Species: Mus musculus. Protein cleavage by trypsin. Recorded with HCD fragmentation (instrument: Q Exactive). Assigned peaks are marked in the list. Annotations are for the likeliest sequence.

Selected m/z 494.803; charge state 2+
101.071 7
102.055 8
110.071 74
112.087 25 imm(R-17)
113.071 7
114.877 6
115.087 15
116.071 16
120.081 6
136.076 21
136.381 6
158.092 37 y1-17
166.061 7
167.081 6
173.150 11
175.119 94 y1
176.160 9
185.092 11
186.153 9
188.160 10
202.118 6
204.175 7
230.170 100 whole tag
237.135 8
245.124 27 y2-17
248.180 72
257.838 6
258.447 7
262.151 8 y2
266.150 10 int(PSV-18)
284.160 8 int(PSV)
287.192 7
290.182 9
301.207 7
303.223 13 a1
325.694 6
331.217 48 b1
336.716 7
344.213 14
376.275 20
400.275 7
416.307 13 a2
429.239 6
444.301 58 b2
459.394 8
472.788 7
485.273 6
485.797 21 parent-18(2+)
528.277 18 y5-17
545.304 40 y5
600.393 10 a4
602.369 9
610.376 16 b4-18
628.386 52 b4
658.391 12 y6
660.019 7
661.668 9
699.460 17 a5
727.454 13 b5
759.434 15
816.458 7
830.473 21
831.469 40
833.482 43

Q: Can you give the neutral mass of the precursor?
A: With 1.00728 as the proton mass, (m/z − 1.00728) × 2 = 987.591 Da.

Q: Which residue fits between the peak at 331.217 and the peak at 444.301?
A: Gap of 113.084 observed, consistent with residue mass 113.084 for leucine or isoleucine (L/I).

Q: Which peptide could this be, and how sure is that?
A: {"(tmt)-TLPSVSR": "highly likely, 95%"}